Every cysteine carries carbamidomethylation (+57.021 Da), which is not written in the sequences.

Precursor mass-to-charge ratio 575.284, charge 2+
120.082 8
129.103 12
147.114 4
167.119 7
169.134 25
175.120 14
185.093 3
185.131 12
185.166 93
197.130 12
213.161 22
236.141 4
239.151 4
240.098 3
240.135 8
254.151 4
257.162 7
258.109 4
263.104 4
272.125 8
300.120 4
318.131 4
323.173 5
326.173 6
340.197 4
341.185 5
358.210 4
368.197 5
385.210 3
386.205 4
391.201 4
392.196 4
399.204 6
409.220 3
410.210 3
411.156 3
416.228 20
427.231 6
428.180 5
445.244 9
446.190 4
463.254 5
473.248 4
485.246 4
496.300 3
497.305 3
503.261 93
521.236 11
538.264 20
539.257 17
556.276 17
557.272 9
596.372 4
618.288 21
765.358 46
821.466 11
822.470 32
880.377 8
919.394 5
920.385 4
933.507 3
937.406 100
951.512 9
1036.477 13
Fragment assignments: 120.082 (immonium F) | 175.120 (y1+) | 185.093 (int. SP) | 185.166 (a2+) | 213.161 (b2+) | 263.104 (int. DF) | 272.125 (int. VGD) | 300.120 (int. DSP) | 385.210 (b4+) | 399.204 (y4-NH3+) | 416.228 (y4+) | 485.246 (y5-H2O+) | 503.261 (y5+) | 618.288 (y6+) | 765.358 (y7+) | 880.377 (y8+) | 919.394 (y9-H2O+) | 920.385 (y9-NH3+) | 937.406 (y9+) | 1036.477 (y10+)
Likeliest peptide: IVGDFDSPSGR
Certainty: confident
Mods: none | Elemental formula: C49H76N14O18 | Bonds covered: 8 of 10 | Protein's organism: Homo sapiens | Observed mass: 1148.553 Da | Residues the ladder does not order: P8-G10

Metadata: Derived from Homo sapiens. Method used for fragmentation: HCD.